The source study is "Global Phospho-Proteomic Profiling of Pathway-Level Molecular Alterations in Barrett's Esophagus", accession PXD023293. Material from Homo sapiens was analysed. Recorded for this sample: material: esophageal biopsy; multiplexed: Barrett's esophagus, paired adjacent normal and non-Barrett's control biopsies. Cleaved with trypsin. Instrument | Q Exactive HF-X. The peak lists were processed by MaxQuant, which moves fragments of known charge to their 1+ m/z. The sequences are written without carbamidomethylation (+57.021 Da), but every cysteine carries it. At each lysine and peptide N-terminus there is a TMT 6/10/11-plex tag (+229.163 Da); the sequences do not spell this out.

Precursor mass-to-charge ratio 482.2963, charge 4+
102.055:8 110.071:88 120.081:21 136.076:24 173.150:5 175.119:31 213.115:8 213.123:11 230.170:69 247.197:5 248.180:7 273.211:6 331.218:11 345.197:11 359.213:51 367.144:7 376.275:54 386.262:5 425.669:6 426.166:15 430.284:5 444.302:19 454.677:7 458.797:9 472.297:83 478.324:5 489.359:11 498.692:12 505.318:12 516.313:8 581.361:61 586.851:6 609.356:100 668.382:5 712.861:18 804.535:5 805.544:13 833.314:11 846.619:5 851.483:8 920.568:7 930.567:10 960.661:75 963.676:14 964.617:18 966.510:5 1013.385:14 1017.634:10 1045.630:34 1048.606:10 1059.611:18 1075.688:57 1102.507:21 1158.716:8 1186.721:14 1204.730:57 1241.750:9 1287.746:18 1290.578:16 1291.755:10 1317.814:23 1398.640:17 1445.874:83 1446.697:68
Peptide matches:
- EIHLEN(+0.98)NKLK: 0.95
- EIHLENN(+0.98)KLK: 0.05
Mods: deamidation on N6 | Monoisotopic mass: 1925.1554 Da | Cleavages seen: 9 of 9 | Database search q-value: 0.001 | Protein: Asporin (ASPN, Q9BXN1)
Peak assignments under the best match: 102.055 is immonium E | 110.071 is immonium H | 230.170 is whole tag | 331.218 is a1 | 359.213 is b1 | 376.275 is y1 | 444.302 is a2 | 472.297 is b2 | 489.359 is y2 | 581.361 is a3 | 609.356 is b3 | 846.619 is y3 | 851.483 is b5 | 960.661 is y4 | 966.510 is b6 | 1075.688 is y5 | 1186.721 is y6-H2O | 1204.730 is y6 | 1317.814 is y7